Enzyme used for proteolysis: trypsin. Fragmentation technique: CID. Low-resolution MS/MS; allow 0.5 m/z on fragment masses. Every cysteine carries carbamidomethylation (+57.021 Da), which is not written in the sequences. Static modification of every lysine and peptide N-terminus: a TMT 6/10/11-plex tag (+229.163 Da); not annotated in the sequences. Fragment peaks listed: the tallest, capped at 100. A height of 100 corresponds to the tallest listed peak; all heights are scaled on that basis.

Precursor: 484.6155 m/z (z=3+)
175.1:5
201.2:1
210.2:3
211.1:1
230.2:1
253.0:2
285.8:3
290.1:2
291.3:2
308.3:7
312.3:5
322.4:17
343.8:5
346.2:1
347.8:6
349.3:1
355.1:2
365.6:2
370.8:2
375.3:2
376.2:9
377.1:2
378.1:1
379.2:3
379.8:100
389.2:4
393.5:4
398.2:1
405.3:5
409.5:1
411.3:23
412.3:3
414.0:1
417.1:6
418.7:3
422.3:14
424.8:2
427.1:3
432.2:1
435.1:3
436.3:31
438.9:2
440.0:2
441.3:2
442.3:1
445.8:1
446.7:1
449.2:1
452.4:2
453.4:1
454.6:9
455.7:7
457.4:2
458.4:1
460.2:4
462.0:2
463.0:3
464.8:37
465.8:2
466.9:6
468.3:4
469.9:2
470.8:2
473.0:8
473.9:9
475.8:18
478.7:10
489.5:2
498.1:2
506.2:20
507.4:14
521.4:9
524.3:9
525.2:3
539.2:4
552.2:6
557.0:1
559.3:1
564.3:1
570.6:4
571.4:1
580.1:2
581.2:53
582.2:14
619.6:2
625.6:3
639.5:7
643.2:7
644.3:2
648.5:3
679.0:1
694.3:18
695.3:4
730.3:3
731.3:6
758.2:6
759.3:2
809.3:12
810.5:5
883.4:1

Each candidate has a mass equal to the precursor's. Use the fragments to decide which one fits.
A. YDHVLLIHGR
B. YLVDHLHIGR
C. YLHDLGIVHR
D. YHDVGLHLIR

Chosen: C (YLHDLGIVHR).

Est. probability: 99%
Peaks accounted for: 175.1: y1, 322.4: b3++, 379.8: b4++, 411.3: y3, 412.3: y3 isotope, 436.3: b5++, 464.8: b6++, 473.9: y8++, 478.7: precursor-H2O+++, 506.2: b2, 521.4: b7++ or y9-H2O++, 524.3: y4, 525.2: y4 isotope, 581.2: y5, 582.2: y5 isotope, 643.2: b3, 644.3: b3 isotope, 694.3: y6, 695.3: y6 isotope, 758.2: b4, 759.3: b4 isotope, 809.3: y7, 810.5: y7 isotope